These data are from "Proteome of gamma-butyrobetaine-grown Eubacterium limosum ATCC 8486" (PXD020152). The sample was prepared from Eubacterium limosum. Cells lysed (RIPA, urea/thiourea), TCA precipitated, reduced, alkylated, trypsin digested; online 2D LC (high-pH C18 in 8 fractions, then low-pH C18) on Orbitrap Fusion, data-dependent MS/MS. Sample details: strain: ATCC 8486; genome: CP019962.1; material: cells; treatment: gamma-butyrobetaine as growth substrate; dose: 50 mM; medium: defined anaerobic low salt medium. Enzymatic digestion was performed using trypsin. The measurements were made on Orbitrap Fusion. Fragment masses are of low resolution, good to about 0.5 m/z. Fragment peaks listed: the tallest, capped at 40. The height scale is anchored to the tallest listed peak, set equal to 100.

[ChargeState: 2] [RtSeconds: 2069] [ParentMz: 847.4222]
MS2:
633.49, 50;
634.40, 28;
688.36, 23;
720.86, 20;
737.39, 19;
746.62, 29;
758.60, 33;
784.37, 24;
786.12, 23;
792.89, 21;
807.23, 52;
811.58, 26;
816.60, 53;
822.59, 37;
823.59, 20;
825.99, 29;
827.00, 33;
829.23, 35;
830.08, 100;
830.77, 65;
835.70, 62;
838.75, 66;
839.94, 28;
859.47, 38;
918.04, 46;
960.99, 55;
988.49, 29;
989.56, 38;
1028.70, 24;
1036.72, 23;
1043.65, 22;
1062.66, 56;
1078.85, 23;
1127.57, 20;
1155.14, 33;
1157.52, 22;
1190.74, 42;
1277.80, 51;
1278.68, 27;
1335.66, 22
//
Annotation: 633.49 -> y5 | 746.62 -> y6 | 859.47 -> y7 | 988.49 -> y8 | 1190.74 -> y10 | 1277.80 -> y11 | 835.70 -> b8 | 688.36 -> b7-18 | 1043.65 -> b10-18 | 838.75 -> precursor-18(2+) | 1278.68 -> y11 13C
Proposed peptides:
* SDTLSTTELIDELQ(+0.98)K (prob. 85%)
Modified residues: deamidation on Q14; Formula: C71H120N16O31; Precursor mass error: -0.4 ppm; Matched intensity: 30%; Bond coverage: 6 of 14; Precursor neutral mass: 1692.830 Da; Residues whose order the peaks leave open: S1-L4, D11-K15